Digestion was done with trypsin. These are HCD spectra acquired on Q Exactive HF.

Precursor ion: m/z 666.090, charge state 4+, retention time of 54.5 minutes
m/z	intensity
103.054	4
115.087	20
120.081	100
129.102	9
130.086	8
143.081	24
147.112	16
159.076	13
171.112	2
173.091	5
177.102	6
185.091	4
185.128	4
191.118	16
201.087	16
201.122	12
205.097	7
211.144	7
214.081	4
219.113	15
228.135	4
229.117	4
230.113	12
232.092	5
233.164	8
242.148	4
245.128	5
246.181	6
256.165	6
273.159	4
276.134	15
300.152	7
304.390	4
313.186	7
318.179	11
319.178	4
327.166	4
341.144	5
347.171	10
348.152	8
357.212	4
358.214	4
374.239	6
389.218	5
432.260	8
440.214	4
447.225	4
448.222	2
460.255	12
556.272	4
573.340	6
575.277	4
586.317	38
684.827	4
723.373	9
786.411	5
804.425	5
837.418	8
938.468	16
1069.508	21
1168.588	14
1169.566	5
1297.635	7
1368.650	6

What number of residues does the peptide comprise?
Peptide length = 26 residues.

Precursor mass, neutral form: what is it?
Using (m/z − 1.00728) × 4, the mass is 2660.331 Da.

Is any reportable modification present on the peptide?
No, there is none to report.

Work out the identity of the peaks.
147.112: y1 +K
246.181: y2 +V
374.239: y3 +Q
586.317: y5 +PD
723.373: y6 +H
837.418: y7 +N
938.468: y8 +T
1069.508: y9 +M
1168.588: y10 +V
1368.650: y12 +AE
684.827: y12++
143.081: b2 +AA
256.165: b3 +L
313.186: b4 +G
460.255: b5 +F
573.340: b6 +I
804.425: b9 +SGS
129.102: y1-H2O
130.086: y1-NH3
357.212: y3-NH3
786.411: b9-H2O
115.087: a2
432.260: a5
159.076: TG internal
171.112: LG internal
173.091: AE-CO internal
177.102: GF-CO internal
185.128: AL internal
191.118: AF-CO internal
201.087: AE internal
201.122: IS internal
205.097: GF internal
214.081: SGS-H2O internal
219.113: AF internal
228.135: QV internal
229.117: EV internal
230.113: TGA internal
232.092: SGS internal
242.148: ALG internal
276.134: GAF internal
300.152: AEV internal
318.179: LGF internal
341.144: PDQ internal
347.171: GAFA internal
348.152: FAE internal
389.218: ALGF internal
440.214: PDQV internal
447.225: FAEV internal
120.081: immonium F

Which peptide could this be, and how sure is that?
AALGFISGSLTGAFAEVMTNHPDQVK, high, 99%

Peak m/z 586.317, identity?
m/z 586.317 is y5: the last 5 residues (PDQVK), charge 1+.